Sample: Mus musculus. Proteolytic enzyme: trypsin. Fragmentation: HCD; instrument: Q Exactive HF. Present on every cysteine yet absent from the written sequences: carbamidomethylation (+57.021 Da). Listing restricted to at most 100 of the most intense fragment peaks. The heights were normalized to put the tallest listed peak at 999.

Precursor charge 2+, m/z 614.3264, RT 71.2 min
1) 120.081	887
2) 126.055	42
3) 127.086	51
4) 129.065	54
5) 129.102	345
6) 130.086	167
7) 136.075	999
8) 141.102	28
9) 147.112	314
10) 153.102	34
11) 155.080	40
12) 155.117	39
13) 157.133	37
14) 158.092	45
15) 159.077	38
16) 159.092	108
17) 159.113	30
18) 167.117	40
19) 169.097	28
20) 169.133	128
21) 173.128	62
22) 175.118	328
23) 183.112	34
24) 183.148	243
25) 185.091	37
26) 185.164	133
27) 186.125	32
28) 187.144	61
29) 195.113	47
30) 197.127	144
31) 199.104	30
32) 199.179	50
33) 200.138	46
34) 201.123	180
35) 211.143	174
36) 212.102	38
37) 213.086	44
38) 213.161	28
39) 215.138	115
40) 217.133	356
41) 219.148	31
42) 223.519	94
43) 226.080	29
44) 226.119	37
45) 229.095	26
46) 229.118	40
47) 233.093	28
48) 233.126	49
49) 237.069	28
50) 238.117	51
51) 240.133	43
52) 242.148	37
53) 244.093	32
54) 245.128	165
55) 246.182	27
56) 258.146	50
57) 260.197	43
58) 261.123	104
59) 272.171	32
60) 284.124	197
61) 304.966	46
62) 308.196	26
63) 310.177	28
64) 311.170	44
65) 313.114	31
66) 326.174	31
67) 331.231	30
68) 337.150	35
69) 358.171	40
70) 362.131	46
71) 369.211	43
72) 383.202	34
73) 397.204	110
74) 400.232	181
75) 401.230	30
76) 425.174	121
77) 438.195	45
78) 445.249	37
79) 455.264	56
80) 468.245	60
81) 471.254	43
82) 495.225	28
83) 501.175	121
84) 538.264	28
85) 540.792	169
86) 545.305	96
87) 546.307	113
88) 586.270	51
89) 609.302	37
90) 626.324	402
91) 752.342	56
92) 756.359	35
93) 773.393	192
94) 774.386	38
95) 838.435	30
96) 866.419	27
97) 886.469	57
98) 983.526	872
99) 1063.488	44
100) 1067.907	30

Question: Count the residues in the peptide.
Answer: It has 11 residues.

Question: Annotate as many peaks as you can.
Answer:
m/z 120.081: F immonium
m/z 158.092: y1-NH3
m/z 175.118: y1
m/z 217.133: a2
m/z 226.119: internal GPA
m/z 245.128: b2
m/z 284.124: internal PEG
m/z 308.196: internal PPL
m/z 383.202: y4-NH3
m/z 400.232: y4
m/z 455.264: b4
m/z 540.792: y10++
m/z 609.302: y6-NH3
m/z 626.324: y6
m/z 756.359: y7-NH3
m/z 773.393: y7
m/z 886.469: y8
m/z 983.526: y9

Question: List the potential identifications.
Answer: FPPLFPEGPAR
Posterior probability: 0.99
Could also be: -

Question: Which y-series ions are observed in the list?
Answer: y1, y4, y6, y7, y8, y9 and y10.